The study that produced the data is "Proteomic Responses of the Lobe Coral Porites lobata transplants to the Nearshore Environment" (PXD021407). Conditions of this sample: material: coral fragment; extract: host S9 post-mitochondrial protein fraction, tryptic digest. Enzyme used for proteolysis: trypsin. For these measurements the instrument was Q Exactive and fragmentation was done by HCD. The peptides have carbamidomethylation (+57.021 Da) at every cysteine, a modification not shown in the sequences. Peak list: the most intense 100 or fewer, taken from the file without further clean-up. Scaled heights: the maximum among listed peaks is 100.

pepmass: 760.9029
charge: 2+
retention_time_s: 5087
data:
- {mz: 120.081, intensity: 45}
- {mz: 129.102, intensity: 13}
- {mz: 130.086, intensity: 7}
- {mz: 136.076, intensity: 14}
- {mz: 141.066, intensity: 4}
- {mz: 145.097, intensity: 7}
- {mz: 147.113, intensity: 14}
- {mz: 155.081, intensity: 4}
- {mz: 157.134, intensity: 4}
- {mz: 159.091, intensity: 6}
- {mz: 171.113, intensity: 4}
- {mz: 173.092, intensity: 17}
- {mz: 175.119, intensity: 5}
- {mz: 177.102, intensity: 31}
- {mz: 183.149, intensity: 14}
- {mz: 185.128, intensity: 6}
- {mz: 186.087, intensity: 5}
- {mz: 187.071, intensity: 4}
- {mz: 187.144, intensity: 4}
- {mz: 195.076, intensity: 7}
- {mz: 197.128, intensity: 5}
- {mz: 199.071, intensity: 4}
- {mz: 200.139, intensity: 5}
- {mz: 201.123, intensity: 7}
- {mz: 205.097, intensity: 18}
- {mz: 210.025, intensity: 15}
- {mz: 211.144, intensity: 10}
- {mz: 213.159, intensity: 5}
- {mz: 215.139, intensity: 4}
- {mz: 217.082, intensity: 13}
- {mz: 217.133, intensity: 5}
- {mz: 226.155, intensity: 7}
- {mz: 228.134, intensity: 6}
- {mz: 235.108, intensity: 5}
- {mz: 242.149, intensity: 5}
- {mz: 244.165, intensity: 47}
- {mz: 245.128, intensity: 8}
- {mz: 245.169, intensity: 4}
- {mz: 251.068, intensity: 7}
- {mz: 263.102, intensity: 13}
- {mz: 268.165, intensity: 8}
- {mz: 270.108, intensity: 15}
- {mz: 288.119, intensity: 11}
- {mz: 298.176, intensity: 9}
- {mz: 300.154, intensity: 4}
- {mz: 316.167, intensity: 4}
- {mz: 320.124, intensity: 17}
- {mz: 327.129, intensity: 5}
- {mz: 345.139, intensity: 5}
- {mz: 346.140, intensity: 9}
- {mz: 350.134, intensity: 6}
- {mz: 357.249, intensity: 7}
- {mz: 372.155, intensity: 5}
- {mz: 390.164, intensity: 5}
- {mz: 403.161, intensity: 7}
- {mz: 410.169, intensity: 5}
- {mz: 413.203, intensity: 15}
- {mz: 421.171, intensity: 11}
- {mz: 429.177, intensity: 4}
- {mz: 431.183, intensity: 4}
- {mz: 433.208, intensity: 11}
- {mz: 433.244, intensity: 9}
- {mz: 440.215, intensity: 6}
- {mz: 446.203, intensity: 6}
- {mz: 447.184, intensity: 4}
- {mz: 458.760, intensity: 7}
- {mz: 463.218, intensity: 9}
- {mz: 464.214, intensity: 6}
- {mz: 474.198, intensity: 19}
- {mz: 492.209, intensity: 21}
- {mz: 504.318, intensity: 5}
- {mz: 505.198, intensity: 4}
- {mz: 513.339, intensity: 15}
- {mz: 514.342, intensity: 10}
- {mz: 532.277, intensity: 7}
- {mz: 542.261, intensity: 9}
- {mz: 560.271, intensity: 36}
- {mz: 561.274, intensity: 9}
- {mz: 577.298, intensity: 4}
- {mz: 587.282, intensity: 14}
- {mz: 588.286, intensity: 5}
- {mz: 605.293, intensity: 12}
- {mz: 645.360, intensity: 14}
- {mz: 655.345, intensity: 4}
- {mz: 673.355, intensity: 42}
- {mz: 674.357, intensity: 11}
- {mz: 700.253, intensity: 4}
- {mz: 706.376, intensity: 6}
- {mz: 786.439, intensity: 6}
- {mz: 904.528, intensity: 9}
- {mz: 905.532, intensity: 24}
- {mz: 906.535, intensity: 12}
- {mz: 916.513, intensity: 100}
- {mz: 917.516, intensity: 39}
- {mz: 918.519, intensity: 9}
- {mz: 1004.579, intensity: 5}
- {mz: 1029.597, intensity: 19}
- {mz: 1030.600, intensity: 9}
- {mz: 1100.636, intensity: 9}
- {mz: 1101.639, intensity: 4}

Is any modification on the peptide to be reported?
No, none.

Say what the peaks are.
147.11 y1
244.17 y2
357.25 y3
504.32 y4
706.38 y6
916.51 y8
458.76 y8++
1029.60 y9
1100.64 y10
205.10 b2
320.12 b3
421.17 b4
492.21 b5
605.29 b6
129.10 y1-H2O
130.09 y1-NH3
226.16 y2-H2O
403.16 b4-H2O
474.20 b5-H2O
587.28 b6-H2O
177.10 a2
464.21 a5
577.30 a6
270.11 internal DTA-H2O
288.12 internal DTA
298.18 internal PIS
350.13 internal SDF
413.20 internal PISD
463.22 internal ISDF
560.27 internal PISDF
673.36 internal PISDFI
120.08 imm(F)
245.17 y2 M+1
561.27 internal PISDF M+1
588.29 b6-H2O M+1
674.36 internal PISDFI M+1
917.52 y8 M+1
918.52 y8 M+2
1030.60 y9 M+1
1101.64 y10 M+1

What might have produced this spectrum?
GFDTALPISDFIPK
Reliability: 99%

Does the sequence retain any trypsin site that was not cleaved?
Missed sites: 0.